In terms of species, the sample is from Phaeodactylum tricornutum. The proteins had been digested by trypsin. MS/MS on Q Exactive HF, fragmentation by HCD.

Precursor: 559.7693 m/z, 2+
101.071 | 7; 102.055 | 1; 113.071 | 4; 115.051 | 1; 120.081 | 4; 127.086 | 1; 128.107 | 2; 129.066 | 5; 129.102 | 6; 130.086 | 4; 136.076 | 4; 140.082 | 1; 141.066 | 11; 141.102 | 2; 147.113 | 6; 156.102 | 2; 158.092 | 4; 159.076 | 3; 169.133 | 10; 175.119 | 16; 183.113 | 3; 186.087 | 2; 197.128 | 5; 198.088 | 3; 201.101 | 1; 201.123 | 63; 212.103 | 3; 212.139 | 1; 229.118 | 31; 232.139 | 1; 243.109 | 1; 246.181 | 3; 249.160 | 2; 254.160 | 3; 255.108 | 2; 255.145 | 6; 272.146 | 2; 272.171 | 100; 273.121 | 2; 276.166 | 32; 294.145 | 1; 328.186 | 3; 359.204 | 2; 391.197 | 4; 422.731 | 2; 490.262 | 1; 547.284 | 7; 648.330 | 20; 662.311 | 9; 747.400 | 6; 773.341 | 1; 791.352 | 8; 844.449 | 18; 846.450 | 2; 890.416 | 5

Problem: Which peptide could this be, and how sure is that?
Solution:
1) DIVESSTDPR (very strong)

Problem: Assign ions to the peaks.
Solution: 102.055 = imm. E | 158.092 = y1-NH3 | 175.119 = y1 | 201.123 = a2 | 229.118 = b2 | 254.160 = y2-H2O | 255.145 = y2-NH3 | 272.171 = y2 | 328.186 = b3 | 662.311 = y6 | 773.341 = y7-H2O | 791.352 = y7 | 890.416 = y8

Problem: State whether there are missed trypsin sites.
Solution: Missed cleavages: none.

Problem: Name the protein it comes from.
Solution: Uncharacterized protein (PHATRDRAFT_34270, B7FVK0), residues 121 to 130.

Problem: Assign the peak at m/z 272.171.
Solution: m/z 272.171 is due to y2, that is, the last 2 residues (PR), charge 1+.